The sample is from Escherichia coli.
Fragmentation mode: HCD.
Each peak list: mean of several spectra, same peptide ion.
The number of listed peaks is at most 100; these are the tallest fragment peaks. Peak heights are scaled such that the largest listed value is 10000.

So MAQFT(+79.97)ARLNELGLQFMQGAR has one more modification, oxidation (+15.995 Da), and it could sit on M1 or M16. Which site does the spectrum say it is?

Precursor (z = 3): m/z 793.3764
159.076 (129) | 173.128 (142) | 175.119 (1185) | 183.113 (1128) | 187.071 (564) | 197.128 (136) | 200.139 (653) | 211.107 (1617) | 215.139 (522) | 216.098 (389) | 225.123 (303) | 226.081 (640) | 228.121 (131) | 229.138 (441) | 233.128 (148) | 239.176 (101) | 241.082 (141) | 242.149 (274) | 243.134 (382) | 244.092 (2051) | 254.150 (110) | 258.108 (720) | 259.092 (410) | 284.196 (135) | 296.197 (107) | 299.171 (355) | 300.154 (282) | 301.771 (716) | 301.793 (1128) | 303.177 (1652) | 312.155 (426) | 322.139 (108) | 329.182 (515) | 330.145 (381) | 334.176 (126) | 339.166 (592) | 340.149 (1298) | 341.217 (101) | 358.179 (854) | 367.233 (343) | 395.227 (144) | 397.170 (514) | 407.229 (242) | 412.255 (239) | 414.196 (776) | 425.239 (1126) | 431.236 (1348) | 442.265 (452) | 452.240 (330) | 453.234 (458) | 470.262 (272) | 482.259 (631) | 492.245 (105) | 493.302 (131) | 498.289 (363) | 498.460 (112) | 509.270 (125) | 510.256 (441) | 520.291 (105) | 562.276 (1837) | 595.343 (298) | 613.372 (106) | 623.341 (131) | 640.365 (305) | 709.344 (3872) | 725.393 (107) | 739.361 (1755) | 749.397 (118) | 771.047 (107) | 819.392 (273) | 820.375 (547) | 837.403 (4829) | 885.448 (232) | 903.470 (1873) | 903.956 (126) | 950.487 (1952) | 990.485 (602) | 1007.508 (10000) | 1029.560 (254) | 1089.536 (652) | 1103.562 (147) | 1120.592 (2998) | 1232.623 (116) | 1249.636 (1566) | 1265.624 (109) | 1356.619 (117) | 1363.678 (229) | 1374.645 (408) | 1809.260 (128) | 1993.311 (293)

Modified at M1: M(+15.99)AQFT(+79.97)ARLNELGLQFMQGAR. The signal assigned to y6 at 709.344, y7 at 837.403 and y9 at 1007.508 is compatible with M1 and not with M16.

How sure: 0.99
Matched peaks: 175.119 = y1 +R, 303.177 = y3 +GA, 431.236 = y4 +Q, 562.276 = y5 +M, 709.344 = y6 +F, 837.403 = y7 +Q, 950.487 = y8 +L, 1007.508 = y9 +G, 1120.592 = y10 +L, 1249.636 = y11 +E, 1363.678 = y12 +N, 820.375 = y7-NH3, 990.485 = y9-NH3, 1103.562 = y10-NH3, 215.139 = int. EL-CO, 216.098 = int. NE-CO, 225.123 = int. EL-H2O, 226.081 = int. NE-H2O, 242.149 = int. LQ, 243.134 = int. EL, 244.092 = int. NE, 284.196 = int. LGL, 299.171 = int. GLQ, 300.154 = int. ELG, 412.255 = int. LGLQ, 414.196 = int. NELG, 470.262 = int. LNEL